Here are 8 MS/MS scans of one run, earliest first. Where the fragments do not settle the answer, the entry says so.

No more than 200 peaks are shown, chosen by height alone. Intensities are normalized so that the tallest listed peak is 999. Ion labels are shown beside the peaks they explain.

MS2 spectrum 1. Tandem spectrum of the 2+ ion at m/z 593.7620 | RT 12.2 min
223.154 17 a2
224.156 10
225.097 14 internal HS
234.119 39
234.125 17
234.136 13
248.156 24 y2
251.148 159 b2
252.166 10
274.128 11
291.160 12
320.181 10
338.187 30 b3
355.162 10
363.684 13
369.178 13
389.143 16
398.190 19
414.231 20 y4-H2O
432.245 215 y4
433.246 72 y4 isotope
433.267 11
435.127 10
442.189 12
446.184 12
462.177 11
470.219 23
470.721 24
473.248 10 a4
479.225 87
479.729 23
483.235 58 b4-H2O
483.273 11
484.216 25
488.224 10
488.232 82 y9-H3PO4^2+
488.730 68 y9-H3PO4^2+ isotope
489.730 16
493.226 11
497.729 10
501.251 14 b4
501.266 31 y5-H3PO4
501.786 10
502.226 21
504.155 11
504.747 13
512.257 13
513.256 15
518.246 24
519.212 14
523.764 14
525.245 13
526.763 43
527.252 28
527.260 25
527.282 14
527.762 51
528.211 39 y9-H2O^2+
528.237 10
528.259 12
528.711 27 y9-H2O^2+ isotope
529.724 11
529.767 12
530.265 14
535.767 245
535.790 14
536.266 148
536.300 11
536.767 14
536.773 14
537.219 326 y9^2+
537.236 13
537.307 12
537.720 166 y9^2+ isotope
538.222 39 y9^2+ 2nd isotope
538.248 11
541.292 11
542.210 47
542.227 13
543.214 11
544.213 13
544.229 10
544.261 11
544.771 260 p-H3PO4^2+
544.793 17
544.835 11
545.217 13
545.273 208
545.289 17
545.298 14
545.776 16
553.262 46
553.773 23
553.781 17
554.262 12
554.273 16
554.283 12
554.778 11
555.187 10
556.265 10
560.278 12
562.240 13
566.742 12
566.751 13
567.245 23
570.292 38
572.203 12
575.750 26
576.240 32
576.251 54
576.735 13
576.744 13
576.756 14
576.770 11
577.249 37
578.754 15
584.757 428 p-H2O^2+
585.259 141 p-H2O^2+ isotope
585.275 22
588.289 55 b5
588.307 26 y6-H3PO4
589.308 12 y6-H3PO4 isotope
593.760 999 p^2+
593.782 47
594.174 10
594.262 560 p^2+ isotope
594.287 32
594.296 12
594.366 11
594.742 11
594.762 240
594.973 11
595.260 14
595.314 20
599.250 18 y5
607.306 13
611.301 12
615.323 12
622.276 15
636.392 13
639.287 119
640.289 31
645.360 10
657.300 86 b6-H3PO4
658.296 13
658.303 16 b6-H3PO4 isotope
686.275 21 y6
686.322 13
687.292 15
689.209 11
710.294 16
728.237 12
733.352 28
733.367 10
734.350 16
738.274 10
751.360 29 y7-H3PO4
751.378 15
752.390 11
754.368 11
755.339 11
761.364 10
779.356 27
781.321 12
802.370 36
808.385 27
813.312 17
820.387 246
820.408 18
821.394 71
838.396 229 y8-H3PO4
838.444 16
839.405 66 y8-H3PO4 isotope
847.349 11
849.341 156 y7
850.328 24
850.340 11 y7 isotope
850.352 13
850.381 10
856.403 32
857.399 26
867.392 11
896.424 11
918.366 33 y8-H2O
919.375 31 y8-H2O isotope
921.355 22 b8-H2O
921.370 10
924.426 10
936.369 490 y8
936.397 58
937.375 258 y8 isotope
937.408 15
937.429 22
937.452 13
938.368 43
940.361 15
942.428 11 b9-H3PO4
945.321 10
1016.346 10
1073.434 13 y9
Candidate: LHSYSS[Phospho]PSTK (firm, 98%)
Matched intensity: 58% | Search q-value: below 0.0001 | Source protein: RNA-binding protein 15 (RBM15, Q96T37) | Precursor neutral mass: 1185.509 Da

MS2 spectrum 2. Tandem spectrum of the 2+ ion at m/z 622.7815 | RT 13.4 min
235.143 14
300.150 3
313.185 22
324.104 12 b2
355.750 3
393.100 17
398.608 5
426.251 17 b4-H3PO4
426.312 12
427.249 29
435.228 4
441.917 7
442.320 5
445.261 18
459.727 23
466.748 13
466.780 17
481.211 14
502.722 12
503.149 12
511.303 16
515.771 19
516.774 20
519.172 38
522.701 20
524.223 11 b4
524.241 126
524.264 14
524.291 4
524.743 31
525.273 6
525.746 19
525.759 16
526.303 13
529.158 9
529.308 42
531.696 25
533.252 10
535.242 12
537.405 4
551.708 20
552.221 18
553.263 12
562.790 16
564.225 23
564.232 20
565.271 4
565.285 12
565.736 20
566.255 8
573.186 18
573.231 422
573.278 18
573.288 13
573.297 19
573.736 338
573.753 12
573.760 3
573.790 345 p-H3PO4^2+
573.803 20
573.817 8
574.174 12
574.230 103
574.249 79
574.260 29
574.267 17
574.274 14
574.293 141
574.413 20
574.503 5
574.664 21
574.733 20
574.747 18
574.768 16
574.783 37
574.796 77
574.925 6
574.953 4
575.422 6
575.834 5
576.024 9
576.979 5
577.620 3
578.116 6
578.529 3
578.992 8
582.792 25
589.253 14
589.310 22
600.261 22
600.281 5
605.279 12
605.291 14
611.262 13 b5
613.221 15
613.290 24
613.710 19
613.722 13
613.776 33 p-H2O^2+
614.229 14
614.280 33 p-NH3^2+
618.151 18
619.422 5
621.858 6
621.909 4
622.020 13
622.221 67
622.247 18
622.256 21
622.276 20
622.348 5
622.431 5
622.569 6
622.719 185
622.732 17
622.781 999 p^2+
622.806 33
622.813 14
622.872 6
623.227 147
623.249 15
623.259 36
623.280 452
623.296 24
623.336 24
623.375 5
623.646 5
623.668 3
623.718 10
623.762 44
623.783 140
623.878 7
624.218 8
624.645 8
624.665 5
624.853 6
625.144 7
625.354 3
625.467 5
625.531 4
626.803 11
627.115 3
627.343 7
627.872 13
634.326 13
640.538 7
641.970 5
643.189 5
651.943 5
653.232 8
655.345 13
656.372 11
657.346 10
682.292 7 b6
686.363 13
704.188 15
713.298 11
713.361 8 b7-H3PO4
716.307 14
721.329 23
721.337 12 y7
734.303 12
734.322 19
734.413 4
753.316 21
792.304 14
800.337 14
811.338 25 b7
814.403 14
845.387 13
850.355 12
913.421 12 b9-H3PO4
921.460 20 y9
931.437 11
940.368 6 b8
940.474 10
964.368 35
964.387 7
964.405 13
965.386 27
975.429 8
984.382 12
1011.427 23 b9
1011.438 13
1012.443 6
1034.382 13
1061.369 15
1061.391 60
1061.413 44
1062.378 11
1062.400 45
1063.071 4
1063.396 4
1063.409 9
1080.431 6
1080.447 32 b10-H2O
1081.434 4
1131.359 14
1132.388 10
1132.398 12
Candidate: S[Phospho]RLSSAEEASK (good, 95%)
Matched intensity: 26% | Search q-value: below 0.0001 | Source protein: Protein FRA10AC1 (FRA10AC1, Q70Z53) | Precursor neutral mass: 1243.548 Da

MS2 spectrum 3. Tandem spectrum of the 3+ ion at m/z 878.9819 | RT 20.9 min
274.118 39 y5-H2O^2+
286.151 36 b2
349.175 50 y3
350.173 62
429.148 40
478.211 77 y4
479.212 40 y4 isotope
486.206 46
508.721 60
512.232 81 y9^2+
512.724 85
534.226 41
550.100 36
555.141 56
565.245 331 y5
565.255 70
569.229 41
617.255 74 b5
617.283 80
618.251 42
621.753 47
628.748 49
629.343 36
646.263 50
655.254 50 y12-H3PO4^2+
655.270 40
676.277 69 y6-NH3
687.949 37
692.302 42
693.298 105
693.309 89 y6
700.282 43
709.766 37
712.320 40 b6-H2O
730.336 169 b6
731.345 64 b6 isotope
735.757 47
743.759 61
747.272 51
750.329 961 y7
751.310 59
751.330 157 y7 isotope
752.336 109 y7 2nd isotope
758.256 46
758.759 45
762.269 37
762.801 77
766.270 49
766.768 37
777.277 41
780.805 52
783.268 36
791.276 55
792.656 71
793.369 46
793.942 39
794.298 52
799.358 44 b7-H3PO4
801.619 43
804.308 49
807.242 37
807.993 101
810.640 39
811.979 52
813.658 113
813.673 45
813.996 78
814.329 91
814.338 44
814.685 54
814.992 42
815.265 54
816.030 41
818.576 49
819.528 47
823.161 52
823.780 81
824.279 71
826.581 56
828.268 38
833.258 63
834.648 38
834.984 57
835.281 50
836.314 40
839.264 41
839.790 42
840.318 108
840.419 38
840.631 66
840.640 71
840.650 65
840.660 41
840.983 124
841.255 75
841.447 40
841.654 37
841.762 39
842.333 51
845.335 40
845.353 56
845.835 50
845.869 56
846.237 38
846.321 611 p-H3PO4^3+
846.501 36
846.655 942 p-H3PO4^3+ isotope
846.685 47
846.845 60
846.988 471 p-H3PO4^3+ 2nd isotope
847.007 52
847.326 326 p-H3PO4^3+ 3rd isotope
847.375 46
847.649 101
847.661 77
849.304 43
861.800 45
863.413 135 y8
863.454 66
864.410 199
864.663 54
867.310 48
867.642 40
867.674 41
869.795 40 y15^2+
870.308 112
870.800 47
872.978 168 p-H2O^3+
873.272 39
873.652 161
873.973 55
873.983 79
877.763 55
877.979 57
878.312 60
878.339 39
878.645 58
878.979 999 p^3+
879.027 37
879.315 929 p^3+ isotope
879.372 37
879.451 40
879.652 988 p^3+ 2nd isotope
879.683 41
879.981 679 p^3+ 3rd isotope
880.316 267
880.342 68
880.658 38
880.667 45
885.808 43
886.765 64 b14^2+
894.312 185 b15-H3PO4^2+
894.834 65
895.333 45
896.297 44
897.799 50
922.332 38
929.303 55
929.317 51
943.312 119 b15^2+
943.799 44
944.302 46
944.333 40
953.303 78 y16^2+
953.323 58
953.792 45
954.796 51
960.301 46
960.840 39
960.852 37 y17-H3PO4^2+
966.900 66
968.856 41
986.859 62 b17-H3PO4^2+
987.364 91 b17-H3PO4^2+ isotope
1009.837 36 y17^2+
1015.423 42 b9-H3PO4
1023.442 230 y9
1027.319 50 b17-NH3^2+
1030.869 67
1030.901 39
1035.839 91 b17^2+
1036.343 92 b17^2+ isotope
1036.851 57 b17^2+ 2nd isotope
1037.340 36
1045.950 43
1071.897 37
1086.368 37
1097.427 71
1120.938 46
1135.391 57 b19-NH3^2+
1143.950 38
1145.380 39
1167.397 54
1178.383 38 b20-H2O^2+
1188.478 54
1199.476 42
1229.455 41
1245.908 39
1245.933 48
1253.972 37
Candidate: ERDSELS[Phospho]DTDS[Phospho]GC[Carbamidomethyl]C[Carbamidomethyl]LGQSESDK (tentative, 55%); alternatively ERDSELSDT[Phospho]DS[Phospho]GC[Carbamidomethyl]C[Carbamidomethyl]LGQSESDK (speculative, 20%); alternatively ERDSELS[Phospho]DT[Phospho]DSGC[Carbamidomethyl]C[Carbamidomethyl]LGQSESDK (speculative, 20%)
Source protein: E3 ubiquitin-protein ligase UHRF1 (UHRF1, Q96T88) | Precursor neutral mass: 2633.924 Da

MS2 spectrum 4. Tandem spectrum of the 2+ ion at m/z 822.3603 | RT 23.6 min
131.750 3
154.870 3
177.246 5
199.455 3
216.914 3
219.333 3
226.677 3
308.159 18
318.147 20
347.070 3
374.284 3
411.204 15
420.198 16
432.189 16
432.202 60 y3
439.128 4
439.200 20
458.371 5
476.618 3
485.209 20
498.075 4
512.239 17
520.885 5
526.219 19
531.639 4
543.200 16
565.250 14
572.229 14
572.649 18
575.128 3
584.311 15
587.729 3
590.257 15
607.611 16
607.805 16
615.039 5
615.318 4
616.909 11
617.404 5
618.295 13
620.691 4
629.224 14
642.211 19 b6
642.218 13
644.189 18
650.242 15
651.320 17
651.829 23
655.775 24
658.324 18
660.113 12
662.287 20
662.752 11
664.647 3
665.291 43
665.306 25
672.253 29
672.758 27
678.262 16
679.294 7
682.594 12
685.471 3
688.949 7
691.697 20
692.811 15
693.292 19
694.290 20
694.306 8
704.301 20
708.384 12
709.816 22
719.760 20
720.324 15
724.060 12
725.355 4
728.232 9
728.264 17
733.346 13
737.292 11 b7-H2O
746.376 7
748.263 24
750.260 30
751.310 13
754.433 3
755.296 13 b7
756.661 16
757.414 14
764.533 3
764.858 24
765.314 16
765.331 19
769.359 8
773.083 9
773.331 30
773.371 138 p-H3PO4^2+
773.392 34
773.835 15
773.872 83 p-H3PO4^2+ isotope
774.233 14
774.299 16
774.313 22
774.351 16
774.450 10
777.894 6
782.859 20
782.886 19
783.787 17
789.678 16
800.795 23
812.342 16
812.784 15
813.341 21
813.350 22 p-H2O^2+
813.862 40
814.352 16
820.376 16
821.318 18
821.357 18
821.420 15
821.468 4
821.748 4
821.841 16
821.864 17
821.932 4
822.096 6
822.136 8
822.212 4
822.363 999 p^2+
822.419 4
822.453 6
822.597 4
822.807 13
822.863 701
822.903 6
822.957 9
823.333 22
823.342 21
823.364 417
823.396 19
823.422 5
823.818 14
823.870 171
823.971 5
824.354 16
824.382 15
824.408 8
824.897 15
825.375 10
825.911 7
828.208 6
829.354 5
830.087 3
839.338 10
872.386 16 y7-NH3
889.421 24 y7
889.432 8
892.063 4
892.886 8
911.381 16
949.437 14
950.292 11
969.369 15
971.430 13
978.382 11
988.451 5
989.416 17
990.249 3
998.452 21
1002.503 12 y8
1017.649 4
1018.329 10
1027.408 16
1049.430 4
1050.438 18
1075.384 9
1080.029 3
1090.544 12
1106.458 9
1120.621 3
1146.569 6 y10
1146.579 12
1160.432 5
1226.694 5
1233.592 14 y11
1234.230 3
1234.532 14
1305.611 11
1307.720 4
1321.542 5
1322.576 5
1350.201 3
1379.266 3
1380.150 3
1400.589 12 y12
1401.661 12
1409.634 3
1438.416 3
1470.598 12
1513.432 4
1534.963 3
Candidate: KDS[Phospho]SGSISEQLPC[Carbamidomethyl]R (fair, 75%); alternatively KDSS[Phospho]GSISEQLPC[Carbamidomethyl]R (speculative, 10%); alternatively something else (speculative, 15%)
Source protein: Histone-lysine N-methyltransferase 2C (KMT2C, Q8NEZ4) | Precursor neutral mass: 1642.706 Da

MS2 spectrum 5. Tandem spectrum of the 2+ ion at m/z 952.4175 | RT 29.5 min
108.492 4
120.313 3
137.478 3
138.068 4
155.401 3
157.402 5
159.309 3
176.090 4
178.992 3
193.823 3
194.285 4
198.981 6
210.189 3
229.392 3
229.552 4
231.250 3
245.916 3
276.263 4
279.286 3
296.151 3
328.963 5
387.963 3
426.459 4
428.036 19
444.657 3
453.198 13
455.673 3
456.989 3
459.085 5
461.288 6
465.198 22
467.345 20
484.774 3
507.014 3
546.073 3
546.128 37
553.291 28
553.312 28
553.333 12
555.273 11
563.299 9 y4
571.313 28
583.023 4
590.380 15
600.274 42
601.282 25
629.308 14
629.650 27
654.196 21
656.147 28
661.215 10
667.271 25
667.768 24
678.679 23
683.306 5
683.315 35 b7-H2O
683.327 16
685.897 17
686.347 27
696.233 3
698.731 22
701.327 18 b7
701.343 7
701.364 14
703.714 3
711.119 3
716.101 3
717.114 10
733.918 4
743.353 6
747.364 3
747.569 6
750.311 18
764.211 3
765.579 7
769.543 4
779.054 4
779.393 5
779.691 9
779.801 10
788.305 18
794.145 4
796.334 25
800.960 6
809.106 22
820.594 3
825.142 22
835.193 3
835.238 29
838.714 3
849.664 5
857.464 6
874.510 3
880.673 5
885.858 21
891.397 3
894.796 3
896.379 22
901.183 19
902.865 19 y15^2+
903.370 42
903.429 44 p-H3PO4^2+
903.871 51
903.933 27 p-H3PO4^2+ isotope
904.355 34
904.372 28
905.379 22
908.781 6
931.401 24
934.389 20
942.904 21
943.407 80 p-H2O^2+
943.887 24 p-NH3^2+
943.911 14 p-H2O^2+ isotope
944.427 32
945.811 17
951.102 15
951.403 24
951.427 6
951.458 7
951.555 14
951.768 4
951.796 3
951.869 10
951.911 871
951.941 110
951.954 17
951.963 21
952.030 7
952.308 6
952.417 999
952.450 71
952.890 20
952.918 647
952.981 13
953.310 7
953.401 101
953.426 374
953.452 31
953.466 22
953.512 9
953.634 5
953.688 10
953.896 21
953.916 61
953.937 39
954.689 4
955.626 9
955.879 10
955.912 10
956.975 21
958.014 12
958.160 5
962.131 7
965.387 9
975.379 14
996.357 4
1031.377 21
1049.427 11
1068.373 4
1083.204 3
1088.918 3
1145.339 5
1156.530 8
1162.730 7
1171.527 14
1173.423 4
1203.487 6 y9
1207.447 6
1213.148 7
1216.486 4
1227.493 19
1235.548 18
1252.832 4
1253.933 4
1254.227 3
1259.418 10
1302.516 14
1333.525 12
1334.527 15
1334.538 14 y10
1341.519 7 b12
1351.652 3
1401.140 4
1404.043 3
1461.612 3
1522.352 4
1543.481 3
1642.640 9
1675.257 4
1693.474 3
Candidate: VDGGLQMGS[Phospho]ERMEMRK (good, 90%)
Matched intensity: 5% | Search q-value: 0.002 | Source protein: Isoform 5 of Regulator of G-protein signaling 20 (RGS20, O76081-6) | Precursor neutral mass: 1902.820 Da

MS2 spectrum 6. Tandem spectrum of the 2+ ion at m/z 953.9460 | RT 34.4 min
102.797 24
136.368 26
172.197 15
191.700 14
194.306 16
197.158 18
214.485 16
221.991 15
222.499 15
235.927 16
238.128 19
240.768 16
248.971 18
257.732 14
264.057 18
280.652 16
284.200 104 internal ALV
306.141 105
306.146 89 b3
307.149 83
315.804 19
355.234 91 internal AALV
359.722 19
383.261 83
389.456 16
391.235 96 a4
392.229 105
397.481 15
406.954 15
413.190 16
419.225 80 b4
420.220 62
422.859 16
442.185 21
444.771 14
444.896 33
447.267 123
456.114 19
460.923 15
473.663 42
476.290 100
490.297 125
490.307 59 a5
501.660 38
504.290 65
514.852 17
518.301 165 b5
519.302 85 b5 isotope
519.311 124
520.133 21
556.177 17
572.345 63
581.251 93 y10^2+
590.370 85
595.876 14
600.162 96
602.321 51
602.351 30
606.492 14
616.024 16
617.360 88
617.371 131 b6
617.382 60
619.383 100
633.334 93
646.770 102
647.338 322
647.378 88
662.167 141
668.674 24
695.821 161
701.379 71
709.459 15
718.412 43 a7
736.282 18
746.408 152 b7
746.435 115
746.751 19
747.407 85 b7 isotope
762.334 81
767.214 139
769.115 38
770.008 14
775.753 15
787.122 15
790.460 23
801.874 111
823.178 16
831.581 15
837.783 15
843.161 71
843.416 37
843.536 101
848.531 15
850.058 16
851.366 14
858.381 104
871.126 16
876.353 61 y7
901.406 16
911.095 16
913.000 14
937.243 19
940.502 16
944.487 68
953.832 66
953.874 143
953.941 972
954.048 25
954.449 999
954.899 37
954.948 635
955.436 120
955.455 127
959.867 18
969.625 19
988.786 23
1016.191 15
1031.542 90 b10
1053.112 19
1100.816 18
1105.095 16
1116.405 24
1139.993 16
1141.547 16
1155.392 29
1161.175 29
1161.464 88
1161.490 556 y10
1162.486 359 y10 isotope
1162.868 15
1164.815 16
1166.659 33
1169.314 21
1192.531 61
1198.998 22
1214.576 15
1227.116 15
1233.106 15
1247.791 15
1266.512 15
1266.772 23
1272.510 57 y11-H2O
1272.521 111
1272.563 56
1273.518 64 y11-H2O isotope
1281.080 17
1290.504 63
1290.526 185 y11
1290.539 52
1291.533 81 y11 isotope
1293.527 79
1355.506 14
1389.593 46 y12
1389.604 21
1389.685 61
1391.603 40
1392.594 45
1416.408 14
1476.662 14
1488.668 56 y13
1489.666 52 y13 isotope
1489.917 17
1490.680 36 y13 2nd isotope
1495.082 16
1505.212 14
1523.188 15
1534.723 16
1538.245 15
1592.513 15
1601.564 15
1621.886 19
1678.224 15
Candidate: YAALVVEPTSDGNY[Phospho]VTK (good, 90%)
Matched intensity: 25% | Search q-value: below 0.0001 | Source protein: DNA polymerase alpha catalytic subunit (POLA1, P09884) | Precursor neutral mass: 1905.877 Da

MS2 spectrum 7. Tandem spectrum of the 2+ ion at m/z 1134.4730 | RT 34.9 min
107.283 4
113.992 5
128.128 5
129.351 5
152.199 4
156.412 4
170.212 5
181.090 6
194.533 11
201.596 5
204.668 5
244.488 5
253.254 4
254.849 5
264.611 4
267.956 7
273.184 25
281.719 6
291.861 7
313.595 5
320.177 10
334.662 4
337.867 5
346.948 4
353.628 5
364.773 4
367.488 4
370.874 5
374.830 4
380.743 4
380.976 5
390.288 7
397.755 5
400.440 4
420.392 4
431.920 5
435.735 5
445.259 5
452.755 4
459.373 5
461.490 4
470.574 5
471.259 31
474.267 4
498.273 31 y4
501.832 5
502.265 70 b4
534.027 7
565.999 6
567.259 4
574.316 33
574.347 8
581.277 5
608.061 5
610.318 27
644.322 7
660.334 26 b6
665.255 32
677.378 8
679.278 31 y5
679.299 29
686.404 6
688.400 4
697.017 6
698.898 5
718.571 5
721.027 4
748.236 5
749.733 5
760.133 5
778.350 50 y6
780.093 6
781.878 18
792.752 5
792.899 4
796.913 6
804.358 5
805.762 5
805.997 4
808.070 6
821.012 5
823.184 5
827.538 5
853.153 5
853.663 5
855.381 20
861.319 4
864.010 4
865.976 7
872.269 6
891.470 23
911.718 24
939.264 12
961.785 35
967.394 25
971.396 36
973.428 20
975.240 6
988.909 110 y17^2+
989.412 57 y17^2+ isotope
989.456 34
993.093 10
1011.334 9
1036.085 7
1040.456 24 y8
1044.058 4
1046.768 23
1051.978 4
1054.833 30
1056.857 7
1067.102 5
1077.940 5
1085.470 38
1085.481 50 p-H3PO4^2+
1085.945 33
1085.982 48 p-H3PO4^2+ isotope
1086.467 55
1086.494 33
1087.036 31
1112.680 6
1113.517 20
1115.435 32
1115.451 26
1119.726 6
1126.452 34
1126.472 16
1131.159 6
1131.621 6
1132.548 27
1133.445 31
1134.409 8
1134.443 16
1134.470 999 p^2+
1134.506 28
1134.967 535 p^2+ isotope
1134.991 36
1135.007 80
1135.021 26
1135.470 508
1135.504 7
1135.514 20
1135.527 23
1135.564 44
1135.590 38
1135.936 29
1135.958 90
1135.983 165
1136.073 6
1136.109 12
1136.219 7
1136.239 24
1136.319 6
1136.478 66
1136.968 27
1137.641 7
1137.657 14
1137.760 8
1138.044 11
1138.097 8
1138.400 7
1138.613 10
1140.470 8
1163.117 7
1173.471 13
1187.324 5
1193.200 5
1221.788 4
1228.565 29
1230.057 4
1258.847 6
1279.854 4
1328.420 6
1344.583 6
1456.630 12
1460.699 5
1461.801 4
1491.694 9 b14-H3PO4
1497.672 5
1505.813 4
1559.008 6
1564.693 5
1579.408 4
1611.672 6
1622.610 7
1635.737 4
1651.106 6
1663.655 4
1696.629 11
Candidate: YQPLASTAS[Phospho]DNDFVT[Phospho]PEPR (tentative, 60%); alternatively YQPLAST[Phospho]ASDNDFVT[Phospho]PEPR (speculative, 20%); alternatively YQPLAS[Phospho]TASDNDFVT[Phospho]PEPR (speculative, 5%)
Source protein: Condensin complex subunit 1 (NCAPD2, Q15021) | Precursor neutral mass: 2266.931 Da

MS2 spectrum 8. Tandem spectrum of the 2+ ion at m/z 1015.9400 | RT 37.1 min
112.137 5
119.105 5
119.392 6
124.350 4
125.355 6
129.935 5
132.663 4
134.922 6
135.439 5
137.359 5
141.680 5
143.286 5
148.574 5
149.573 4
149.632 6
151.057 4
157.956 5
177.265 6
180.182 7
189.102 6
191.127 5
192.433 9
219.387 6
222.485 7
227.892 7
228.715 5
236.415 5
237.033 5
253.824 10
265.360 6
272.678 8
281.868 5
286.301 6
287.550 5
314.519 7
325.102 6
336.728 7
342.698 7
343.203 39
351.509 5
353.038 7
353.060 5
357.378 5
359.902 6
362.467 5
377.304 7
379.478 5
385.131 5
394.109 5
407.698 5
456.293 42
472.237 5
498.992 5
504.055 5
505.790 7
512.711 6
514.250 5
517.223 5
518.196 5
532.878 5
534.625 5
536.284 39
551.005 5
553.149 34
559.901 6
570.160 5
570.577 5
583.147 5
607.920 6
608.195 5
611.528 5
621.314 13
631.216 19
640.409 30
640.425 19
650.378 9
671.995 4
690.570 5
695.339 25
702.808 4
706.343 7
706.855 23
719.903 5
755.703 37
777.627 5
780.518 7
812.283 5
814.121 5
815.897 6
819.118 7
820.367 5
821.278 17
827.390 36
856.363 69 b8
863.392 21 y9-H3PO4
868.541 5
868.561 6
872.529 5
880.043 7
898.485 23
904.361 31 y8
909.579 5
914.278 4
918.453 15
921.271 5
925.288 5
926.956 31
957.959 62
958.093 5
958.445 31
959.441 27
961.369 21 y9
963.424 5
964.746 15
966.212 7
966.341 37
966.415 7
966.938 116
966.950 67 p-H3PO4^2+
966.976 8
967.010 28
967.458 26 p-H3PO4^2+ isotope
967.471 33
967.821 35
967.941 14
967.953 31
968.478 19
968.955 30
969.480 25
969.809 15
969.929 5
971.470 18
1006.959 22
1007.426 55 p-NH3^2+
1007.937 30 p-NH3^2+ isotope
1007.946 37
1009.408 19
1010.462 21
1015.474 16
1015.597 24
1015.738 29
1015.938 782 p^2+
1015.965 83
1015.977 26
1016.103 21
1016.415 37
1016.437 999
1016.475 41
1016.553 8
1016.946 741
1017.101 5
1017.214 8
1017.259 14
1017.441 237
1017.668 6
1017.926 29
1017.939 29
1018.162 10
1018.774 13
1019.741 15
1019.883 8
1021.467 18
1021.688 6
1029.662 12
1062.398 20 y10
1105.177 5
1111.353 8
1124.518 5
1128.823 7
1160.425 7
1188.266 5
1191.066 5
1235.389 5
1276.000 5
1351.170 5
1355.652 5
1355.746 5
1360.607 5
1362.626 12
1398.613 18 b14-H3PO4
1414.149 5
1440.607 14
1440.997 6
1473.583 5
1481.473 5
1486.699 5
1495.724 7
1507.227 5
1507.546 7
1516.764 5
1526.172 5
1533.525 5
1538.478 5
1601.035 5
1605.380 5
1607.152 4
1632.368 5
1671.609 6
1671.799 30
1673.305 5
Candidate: HGS[Phospho]GPNIILTGDSS[Phospho]PGFSK (tentative, 45%); alternatively HGS[Phospho]GPNIILTGDSSPGFS[Phospho]K (speculative, 20%); alternatively HGS[Phospho]GPNIILTGDS[Phospho]SPGFSK (speculative, 20%)
Source protein: CREB-regulated transcription coactivator 2 (CRTC2, Q53ET0) | Precursor neutral mass: 2029.865 Da

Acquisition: Taxon: Homo sapiens. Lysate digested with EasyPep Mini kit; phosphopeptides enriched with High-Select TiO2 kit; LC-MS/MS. Sample conditions: strain: HEK293T; material: cell lysate; extract: TiO2 phosphopeptide enrichment. Proteolysis: trypsin.